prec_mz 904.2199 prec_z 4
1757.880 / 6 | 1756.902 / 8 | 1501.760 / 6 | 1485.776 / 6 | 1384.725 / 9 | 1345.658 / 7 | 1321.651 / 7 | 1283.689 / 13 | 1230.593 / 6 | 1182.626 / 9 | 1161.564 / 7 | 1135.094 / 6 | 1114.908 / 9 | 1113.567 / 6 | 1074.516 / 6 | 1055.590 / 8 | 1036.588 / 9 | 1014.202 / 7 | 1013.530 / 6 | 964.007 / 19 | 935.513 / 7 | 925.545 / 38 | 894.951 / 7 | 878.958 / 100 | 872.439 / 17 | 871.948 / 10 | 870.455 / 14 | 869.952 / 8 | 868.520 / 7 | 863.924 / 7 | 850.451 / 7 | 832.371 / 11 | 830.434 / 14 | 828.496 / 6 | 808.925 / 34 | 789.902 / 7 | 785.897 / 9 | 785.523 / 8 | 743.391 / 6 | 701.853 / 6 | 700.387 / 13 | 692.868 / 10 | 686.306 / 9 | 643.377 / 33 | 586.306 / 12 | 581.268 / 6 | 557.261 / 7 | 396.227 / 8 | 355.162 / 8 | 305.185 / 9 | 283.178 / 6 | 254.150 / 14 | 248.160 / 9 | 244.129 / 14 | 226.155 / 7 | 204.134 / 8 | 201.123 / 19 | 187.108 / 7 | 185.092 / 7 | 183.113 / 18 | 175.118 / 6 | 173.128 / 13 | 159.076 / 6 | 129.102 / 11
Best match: LSASSEDISDRLAGVSVGLPSSTTTEQPK(cam)PAVQTK - 0.60; else LSASSEDISDRLAGVSVGLPSSTTTEQPKPAVQTK(cam) - 0.10
Precursor neutral mass: 3612.850 Da
Assigned peaks for the leading candidate: y_1-H2O (129.102), internal-SA (159.076), a_2 (173.128), b_2-H2O (183.113), internal-PS (185.092), internal-VS (187.108), b_2 (201.123), internal-GVS (244.129), y_2 (248.160), b_3-H2O (254.150), internal-PK(cam) (283.178), internal-EQP (355.162), b_6-H2O (557.261), b_11 2+ (581.268), y_16 3+ (586.306), y_6 (643.377), y_12 2+ (692.868), b_14 2+ (701.853), y_13 2+ (743.391), b_16-H2O 2+ (785.897), y_7 (828.496), y_15 2+ (830.434), b_18-H2O 2+ (863.924), y_16-H2O 2+ (869.952), y_16-NH3 2+ (870.455), y_16 2+ (878.958), y_8 (925.545), y_17 2+ (935.513), y_18 2+ (964.007), y_19 2+ (1013.530), y_9-NH3 (1036.588), y_32 3+ (1114.908), y_22 2+ (1135.094), y_10 (1182.626), y_11 (1283.689), b_13 (1345.658), y_12 (1384.725), y_13 (1485.776), b_15 (1501.760), y_16 (1756.902)

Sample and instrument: Taxonomy: Mus musculus. The sample: material: keratinocytes; genotype: Cre-inducible TurboID-MAP3K1 transgenic. Enzyme used for proteolysis: trypsin. Instrument = Orbitrap Eclipse; fragmentation = HCD.